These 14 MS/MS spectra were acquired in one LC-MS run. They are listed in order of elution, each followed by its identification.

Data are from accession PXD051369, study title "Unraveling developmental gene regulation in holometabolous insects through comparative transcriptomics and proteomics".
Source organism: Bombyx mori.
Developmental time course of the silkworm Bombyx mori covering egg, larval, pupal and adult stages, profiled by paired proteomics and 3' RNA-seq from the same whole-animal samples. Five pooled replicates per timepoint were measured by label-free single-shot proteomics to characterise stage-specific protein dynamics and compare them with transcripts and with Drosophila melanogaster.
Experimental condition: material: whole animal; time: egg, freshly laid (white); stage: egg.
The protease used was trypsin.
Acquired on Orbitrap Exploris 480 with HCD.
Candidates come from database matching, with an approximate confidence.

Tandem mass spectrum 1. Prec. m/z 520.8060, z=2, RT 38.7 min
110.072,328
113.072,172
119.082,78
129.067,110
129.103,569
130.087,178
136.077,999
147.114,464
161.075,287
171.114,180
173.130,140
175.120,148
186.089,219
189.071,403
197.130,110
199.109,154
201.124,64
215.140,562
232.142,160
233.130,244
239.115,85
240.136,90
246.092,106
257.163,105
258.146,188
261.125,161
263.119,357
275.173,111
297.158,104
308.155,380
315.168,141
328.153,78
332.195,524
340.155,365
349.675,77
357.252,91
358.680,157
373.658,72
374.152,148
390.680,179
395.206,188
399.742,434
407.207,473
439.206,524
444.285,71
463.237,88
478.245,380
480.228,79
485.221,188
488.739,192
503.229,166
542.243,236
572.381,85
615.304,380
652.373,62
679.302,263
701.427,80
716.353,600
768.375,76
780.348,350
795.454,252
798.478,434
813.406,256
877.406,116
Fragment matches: 129.103 (y1-H2O), 130.087 (y1-NH3), 147.114 (y1), 215.140 (a2), 357.252 (y3), 399.742 (y7²⁺), 444.285 (y4), 572.381 (y5), 701.427 (y6), 798.478 (y7)
Best hit: EIPEKSPIK, very high

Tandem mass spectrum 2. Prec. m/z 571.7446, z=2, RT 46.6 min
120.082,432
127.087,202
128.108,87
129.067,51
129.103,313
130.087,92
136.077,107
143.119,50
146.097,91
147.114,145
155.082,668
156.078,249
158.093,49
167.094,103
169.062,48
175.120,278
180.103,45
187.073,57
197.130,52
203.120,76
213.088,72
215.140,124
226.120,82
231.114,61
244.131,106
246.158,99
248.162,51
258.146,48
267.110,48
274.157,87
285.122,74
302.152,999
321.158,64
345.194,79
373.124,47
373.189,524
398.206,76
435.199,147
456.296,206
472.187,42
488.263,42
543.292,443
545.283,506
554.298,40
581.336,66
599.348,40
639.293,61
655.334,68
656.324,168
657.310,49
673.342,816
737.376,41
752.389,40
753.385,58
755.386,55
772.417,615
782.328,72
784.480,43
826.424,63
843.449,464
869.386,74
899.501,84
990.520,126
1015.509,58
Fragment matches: 156.078 (y1), 169.062 (b2-H2O), 187.073 (b2), 267.110 (y2-H2O), 285.122 (y2), 398.206 (y3), 435.199 (y7²⁺), 639.293 (y5-H2O), 657.310 (y5), 869.386 (y7)
Best hit: EGSPDC(cam)VLEH, high

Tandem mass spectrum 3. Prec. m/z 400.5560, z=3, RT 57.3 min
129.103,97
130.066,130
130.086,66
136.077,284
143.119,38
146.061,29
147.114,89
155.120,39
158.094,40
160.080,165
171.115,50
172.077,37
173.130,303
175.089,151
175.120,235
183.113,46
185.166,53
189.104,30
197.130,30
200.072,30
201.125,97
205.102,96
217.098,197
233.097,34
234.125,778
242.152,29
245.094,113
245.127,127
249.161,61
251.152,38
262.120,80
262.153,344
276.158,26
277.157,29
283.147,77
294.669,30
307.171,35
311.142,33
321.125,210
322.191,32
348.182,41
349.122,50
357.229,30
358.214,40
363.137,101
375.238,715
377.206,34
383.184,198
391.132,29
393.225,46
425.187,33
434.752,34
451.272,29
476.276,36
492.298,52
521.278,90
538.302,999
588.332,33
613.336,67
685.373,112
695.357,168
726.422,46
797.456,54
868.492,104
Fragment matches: 129.103 (y1-H2O), 130.086 (y1-NH3), 147.114 (y1), 189.104 (y3²⁺), 205.102 (a2), 233.097 (b2), 276.158 (y2), 307.171 (y5²⁺), 377.206 (y3), 434.752 (y8²⁺), 476.276 (y4), 613.336 (y5), 726.422 (y6), 797.456 (y7), 868.492 (y8)
Best hit: MTVAALHVTEK, high

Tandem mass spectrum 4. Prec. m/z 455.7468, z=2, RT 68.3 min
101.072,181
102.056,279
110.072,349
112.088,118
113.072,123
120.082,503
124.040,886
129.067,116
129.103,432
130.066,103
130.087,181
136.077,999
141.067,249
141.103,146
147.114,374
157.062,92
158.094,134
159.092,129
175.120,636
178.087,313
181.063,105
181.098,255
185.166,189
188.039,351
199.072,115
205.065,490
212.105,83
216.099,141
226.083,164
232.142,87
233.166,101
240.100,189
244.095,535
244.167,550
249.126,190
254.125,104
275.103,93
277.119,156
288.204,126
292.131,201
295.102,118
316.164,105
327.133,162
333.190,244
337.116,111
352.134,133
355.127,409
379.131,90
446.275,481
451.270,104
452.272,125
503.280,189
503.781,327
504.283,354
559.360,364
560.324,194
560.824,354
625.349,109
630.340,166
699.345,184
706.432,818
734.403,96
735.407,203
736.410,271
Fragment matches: 112.088 (imm(R-NH3)), 120.082 (imm(F)), 141.067 (b2-CH4SO), 158.094 (y1-NH3), 175.120 (y1), 205.065 (b2), 232.142 (y2), 316.164 (y3-NH3), 333.190 (y3), 352.134 (b3), 446.275 (y4), 559.360 (y5), 706.432 (y6)
Best hit: GM(ox)FLLTGR, very high

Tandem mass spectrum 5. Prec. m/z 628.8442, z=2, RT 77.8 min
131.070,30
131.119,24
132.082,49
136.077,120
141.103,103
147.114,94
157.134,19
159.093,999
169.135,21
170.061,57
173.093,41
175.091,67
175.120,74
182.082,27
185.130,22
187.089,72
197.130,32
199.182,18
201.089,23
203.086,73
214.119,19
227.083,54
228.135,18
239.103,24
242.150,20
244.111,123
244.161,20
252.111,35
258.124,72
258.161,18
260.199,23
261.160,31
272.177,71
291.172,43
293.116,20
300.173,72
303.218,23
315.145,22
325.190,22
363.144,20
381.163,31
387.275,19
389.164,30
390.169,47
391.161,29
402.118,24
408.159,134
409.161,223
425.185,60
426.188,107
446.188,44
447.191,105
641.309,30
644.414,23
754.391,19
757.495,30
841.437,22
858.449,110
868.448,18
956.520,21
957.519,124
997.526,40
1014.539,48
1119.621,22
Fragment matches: 147.114 (y1), 252.111 (b2), 260.199 (y2), 300.173 (y5-NH3²⁺), 363.144 (b3-H2O), 641.309 (b5), 754.391 (b6), 1119.621 (y9)
Best hit: HNEFILNELK, high

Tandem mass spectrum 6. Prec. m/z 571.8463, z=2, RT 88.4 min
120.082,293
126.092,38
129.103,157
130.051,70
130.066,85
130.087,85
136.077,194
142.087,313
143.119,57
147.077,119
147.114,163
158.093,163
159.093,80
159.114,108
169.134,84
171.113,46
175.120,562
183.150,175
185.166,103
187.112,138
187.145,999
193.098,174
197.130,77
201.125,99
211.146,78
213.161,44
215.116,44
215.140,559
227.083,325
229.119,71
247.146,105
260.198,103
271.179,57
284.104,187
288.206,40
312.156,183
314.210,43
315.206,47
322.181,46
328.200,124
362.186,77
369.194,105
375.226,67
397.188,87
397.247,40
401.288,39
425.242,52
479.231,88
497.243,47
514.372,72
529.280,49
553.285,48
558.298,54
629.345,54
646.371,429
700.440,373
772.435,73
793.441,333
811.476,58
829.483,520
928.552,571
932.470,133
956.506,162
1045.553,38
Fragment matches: 158.093 (y1-NH3), 175.120 (y1), 185.166 (LV-CO internal), 187.145 (a2), 197.130 (b2-H2O), 201.125 (VE-CO internal), 213.161 (LV internal), 215.140 (b2), 229.119 (VE internal), 271.179 (y2-NH3), 288.206 (y2), 314.210 (b3), 401.288 (y3), 425.242 (b4-H2O), 514.372 (y4), 700.440 (y6), 811.476 (y7-H2O), 829.483 (y7), 928.552 (y8)
Best hit: TLVEGELIIR, very high

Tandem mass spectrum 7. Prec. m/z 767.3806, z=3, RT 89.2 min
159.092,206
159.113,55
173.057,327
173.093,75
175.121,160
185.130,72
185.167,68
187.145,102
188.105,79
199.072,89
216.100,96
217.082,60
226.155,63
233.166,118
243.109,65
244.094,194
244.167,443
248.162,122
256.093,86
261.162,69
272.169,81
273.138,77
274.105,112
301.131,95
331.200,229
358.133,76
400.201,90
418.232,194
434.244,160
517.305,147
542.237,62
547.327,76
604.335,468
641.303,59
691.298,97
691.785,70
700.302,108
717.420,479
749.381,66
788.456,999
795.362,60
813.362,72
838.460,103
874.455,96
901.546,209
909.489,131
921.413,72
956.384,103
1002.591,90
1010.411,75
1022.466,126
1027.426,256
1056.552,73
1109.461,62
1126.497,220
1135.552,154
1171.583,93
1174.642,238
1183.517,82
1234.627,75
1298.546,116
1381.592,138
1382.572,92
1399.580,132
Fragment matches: 173.057 (b2), 185.130 (IA internal), 199.072 (DT-H2O internal), 216.100 (a3), 217.082 (DT internal), 226.155 (y2-H2O), 243.109 (NQ internal), 244.094 (b3), 244.167 (y2), 256.093 (GDT-H2O internal), 274.105 (GDT internal), 331.200 (y3), 358.133 (b4), 418.232 (y4), 517.305 (y5), 604.335 (y6), 691.298 (b14-H2O²⁺), 691.785 (b14-NH3²⁺), 700.302 (b14²⁺), 717.420 (y7), 788.456 (y8), 901.546 (y9), 956.384 (b9), 1002.591 (y10), 1010.411 (b10-NH3), 1027.426 (b10), 1109.461 (b11-NH3), 1126.497 (b11), 1174.642 (y12), 1183.517 (b12), 1298.546 (b13), 1381.592 (b14-H2O), 1382.572 (b14-NH3), 1399.580 (b14)
Best hit: DGANQGFHEAVGDTIALSVSSPK, very high

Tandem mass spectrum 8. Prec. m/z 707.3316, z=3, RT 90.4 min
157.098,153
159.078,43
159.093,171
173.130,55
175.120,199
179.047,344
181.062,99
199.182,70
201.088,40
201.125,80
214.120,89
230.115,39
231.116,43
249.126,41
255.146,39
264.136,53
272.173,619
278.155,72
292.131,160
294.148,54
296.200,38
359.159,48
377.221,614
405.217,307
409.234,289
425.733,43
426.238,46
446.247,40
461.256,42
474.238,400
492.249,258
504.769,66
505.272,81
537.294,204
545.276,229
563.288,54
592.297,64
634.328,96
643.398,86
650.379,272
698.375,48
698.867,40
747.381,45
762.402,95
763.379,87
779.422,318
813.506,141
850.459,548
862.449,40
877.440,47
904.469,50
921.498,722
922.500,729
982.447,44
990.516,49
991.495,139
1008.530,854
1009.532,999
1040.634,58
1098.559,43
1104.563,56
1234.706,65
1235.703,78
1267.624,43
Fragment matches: 157.098 (b2), 159.093 (imm(W)), 214.120 (b3), 278.155 (y2), 592.297 (y4), 762.402 (y6), 877.440 (y7), 982.447 (y16²⁺), 1104.563 (y9), 1267.624 (y10)
Best hit: GVGVENC(cam)HYLNDGLWQMK, high

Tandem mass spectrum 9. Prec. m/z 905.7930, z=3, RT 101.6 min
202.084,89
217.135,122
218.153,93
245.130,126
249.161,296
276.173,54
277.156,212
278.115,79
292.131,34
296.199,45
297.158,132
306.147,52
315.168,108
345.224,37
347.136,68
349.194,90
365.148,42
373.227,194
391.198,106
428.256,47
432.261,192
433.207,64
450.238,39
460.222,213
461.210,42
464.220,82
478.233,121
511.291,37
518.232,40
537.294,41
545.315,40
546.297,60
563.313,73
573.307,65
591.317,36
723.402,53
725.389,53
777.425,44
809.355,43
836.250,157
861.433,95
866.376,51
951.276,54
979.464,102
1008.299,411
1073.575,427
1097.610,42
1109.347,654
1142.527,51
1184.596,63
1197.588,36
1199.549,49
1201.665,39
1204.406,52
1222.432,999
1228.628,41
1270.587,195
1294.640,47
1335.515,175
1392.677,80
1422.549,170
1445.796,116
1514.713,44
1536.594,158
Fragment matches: 218.153 (y2), 292.131 (YGA internal), 297.158 (PAQ internal), 349.194 (y3), 373.227 (PFK internal), 391.198 (GLYG internal), 464.220 (y4), 511.291 (PAQTL internal), 518.232 (b4), 537.294 (y10²⁺), 723.402 (y13²⁺), 777.425 (y7), 809.355 (b6), 861.433 (b15-H2O²⁺), 866.376 (b7), 979.464 (b8), 1073.575 (y10), 1142.527 (b9), 1199.549 (b10), 1201.665 (y11), 1228.628 (y22²⁺), 1270.587 (b11), 1445.796 (y13), 1514.713 (b13)
Best hit: KMEEYQGLYGAPFKPAQTLVDMAK, very high

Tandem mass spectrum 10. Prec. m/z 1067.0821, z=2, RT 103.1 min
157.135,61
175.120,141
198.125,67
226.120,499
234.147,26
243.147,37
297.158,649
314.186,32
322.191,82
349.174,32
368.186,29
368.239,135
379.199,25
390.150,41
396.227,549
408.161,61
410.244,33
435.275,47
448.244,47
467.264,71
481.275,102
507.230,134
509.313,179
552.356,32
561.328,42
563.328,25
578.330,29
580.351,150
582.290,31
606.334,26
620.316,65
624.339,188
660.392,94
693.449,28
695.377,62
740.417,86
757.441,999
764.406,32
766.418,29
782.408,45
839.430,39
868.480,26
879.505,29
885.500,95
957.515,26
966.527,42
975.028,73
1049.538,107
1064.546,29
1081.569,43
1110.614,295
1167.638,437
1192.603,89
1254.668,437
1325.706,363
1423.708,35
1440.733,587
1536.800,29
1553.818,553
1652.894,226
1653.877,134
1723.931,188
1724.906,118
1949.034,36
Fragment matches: 157.135 (a2), 175.120 (y1), 198.125 (PQ-CO internal), 226.120 (PQ internal), 297.158 (PQA internal), 322.191 (y2), 396.227 (PQAV internal), 410.244 (b4), 435.275 (y3), 481.275 (b5), 509.313 (PQAVI internal), 552.356 (a6), 563.328 (y4), 580.351 (b6), 624.339 (PQAVID internal), 660.392 (y5), 740.417 (y6-NH3), 757.441 (y6), 868.480 (y7-NH3), 879.505 (b9), 885.500 (y7), 966.527 (b10), 975.028 (y18²⁺), 1110.614 (y9), 1167.638 (y10), 1254.668 (y11), 1325.706 (y12), 1423.708 (y13-NH3), 1440.733 (y13), 1536.800 (y14-NH3), 1553.818 (y14), 1652.894 (y15), 1723.931 (y16), 1949.034 (y18)
Best hit: AIPQAVIDASGPQQPPQLFR, very high

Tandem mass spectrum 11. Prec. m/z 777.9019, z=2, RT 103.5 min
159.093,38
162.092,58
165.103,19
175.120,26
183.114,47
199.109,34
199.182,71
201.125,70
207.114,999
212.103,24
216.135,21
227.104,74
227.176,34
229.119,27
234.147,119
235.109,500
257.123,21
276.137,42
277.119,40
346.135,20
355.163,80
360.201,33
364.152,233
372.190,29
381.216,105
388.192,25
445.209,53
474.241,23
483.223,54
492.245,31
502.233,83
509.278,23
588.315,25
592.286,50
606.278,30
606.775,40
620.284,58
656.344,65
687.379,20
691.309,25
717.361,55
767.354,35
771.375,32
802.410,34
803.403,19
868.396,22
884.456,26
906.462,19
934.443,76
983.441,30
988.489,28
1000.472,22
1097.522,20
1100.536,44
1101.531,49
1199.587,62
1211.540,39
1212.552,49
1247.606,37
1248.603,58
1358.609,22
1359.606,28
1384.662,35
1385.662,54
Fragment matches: 159.093 (imm(W)), 175.120 (y1), 199.182 (a2), 227.176 (b2), 360.201 (y3), 588.315 (y5), 687.379 (y6), 802.410 (y7), 988.489 (y8), 1199.587 (y10)
Best hit: LIEPNWDVLDANR, high

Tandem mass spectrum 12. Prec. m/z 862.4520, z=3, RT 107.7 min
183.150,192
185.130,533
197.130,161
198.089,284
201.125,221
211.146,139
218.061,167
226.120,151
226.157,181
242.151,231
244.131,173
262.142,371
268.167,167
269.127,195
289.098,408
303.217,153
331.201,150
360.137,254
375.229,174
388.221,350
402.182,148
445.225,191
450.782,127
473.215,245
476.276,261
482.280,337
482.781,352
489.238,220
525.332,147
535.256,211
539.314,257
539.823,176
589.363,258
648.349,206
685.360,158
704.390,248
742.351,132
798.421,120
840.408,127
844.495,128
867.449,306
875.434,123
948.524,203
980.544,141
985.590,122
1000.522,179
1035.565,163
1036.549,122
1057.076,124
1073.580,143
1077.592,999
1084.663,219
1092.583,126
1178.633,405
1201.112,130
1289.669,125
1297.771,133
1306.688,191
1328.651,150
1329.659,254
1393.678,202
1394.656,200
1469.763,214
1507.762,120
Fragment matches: 183.150 (PL-CO internal), 185.130 (b2), 201.125 (LS internal), 211.146 (PL internal), 218.061 (GC(cam) internal), 242.151 (b3), 244.131 (y2-H2O), 262.142 (y2), 289.098 (AGC(cam) internal), 360.137 (AGC(cam)A internal), 375.229 (y3), 402.182 (b4), 445.225 (a5), 473.215 (b5), 476.276 (y4), 489.238 (PLYD internal), 535.256 (DKYQ internal), 589.363 (y5), 704.390 (y6), 742.351 (b8-H2O), 867.449 (y7), 980.544 (y8), 1000.522 (y17²⁺), 1057.076 (y18²⁺), 1077.592 (y9), 1092.583 (y19²⁺), 1178.633 (y10), 1201.112 (y21²⁺), 1289.669 (y11-NH3), 1306.688 (y11), 1469.763 (y12)
Best hit: IAGC(cam)ALSSLDKYQTPLYDLTIDK, very high

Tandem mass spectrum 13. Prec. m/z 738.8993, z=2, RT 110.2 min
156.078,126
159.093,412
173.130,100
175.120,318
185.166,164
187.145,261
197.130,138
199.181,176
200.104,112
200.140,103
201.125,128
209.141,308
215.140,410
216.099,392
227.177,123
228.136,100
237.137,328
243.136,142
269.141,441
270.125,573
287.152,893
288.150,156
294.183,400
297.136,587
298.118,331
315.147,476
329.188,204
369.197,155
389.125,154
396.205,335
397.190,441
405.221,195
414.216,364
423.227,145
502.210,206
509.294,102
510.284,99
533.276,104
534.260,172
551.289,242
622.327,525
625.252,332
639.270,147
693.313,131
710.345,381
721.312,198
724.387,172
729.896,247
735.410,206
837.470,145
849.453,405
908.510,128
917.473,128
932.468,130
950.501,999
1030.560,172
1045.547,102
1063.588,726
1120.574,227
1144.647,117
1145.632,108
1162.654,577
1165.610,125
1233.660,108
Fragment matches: 159.093 (imm(W)), 187.145 (IT-CO internal), 197.130 (IT-H2O internal), 200.104 (AQ internal), 200.140 (NI-CO internal), 215.140 (IT internal), 216.099 (TN internal), 228.136 (NI internal), 287.152 (a2), 294.183 (y2), 297.136 (b2-H2O), 298.118 (b2-NH3), 315.147 (b2), 396.205 (b3-H2O), 397.190 (b3-NH3), 414.216 (b3), 423.227 (y3), 509.294 (b4-H2O), 533.276 (y4-H2O), 534.260 (y4-NH3), 551.289 (y4), 622.327 (y5), 724.387 (b6-H2O), 729.896 (parent-H2O²⁺), 735.410 (y6), 837.470 (b7-H2O), 849.453 (y7), 908.510 (b8-H2O), 950.501 (y8), 1063.588 (y9), 1144.647 (y10-H2O), 1145.632 (y10-NH3), 1162.654 (y10), 1165.610 (b10-H2O)
Best hit: QWVITNIAQEFK, very high

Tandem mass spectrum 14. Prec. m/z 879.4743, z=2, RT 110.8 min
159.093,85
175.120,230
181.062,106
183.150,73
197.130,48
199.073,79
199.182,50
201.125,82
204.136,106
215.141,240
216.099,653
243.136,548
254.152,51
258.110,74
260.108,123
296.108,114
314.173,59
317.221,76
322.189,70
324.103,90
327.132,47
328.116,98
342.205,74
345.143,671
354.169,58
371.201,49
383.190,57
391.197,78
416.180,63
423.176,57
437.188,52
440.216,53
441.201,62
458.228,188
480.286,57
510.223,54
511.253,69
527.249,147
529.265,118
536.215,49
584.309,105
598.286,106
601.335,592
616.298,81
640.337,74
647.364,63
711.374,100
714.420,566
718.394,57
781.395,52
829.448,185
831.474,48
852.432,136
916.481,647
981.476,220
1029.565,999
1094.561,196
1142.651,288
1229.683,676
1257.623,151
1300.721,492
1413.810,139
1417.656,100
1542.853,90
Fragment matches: 175.120 (y1), 199.073 (b2-NH3), 201.125 (SI internal), 215.141 (EL-CO internal), 216.099 (b2), 243.136 (EL internal), 258.110 (QE internal), 314.173 (ELA internal), 327.132 (b3-H2O), 328.116 (b3-NH3), 345.143 (b3), 391.197 (y3), 440.216 (b4-H2O), 441.201 (b4-NH3), 458.228 (b4), 511.253 (b5-H2O), 529.265 (b5), 584.309 (y5-NH3), 598.286 (b6-H2O), 601.335 (y5), 616.298 (b6), 711.374 (b7-H2O), 714.420 (y6), 829.448 (y7), 916.481 (y8), 1029.565 (y9), 1142.651 (y10), 1229.683 (y11), 1300.721 (y12), 1413.810 (y13), 1542.853 (y14)
Best hit: SQELASIISDIPLSER, very high